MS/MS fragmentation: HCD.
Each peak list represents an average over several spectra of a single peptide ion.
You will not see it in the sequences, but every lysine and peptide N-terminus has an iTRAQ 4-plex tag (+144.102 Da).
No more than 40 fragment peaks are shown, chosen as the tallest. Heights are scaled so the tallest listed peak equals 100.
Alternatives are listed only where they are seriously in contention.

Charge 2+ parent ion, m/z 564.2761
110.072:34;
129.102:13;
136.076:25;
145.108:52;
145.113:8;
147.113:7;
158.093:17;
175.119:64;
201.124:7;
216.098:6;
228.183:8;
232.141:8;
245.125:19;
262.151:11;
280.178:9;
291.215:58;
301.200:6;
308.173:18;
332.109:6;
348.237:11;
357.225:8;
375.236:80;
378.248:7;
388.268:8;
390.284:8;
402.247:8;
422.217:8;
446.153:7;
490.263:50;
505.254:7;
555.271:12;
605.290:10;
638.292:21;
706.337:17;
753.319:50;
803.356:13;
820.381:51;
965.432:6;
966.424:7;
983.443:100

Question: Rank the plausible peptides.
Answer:
1. YNTDDISR, very high

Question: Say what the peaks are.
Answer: 175.119 is y1; 262.151 is y2; 375.236 is y3; 490.263 is y4; 605.290 is y5; 706.337 is y6; 820.381 is y7; 308.173 is b1; 422.217 is b2; 638.292 is b4; 753.319 is b5; 158.093 is y1-NH3; 245.125 is y2-NH3; 357.225 is y3-H2O; 803.356 is y7-NH3; 505.254 is b3-H2O; 280.178 is a1; 555.271 is prec-H2O^2+; 201.124 is int. IS; 216.098 is int. NT; 332.109 is int. TDD; 446.153 is int. NTDD; 136.076 is imm(Y); 145.108 is intact tag

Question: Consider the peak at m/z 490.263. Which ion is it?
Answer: The signal at m/z 490.263 is annotated y4: the last 4 residues (DISR), charge 1+.